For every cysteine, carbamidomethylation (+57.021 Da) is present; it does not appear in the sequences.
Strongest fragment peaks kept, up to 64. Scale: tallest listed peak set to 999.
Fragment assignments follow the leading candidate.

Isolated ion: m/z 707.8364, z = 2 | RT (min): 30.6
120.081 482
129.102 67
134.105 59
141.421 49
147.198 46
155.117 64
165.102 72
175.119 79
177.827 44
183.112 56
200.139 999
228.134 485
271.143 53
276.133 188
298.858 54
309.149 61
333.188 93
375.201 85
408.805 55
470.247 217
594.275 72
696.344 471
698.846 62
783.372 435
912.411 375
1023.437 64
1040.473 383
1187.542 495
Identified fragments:
m/z 120.081: Imm-F
m/z 175.119: y1
m/z 200.139: a2
m/z 228.134: b2
m/z 276.133: internal FQ
m/z 333.188: y3
m/z 375.201: b3
m/z 470.247: y4
m/z 594.275: y10^2
m/z 696.344: y6
m/z 783.372: y7
m/z 912.411: y8
m/z 1023.437: y9-17
m/z 1040.473: y9
m/z 1187.542: y10
Leading candidate: NIFQESPEHASR 0.99
Mods: none
Chemical formula: C60H91N19O21
Share of listed intensity explained: 87%
Cleavages seen: 8 of 11
Observed mass: 1413.658 Da

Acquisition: Peptides were generated by digestion with trypsin. Mass spectrometer: Q Exactive.